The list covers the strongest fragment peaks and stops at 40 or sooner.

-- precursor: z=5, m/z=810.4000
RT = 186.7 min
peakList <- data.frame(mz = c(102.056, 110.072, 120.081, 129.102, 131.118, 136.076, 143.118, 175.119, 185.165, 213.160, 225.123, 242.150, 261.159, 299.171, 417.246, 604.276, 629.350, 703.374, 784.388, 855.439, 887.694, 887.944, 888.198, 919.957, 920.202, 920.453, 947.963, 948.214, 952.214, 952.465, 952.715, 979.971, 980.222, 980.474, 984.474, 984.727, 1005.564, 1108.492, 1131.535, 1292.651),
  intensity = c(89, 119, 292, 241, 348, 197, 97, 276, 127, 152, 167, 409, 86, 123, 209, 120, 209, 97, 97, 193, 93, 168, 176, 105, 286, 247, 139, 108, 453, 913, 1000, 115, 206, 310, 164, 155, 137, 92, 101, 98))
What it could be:
1. LQEEMLQREEAEN[Deamidated]TLQSFRQDVDNASLARLDLER | doubtful
2. LQEEMLQ[Deamidated]REEAENTLQSFRQDVDNASLARLDLER | doubtful
3. LQEEMLQREEAENTLQSFRQ[Deamidated]DVDNASLARLDLER | doubtful
4. LQEEMLQREEAENTLQ[Deamidated]SFRQDVDNASLARLDLER | doubtful
These differ only in where the modification sits.
Neutral mass: 4046.964 Da
Annotated peaks under the best match:
m/z 102.06: imm. E
m/z 120.08: imm. F
m/z 175.12: y1
m/z 225.12: b2-NH3
m/z 242.15: b2
m/z 417.25: y3
m/z 629.35: y11²⁺

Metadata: organism=Homo sapiens. Protein cleavage by trypsin. Ions fragmented via HCD.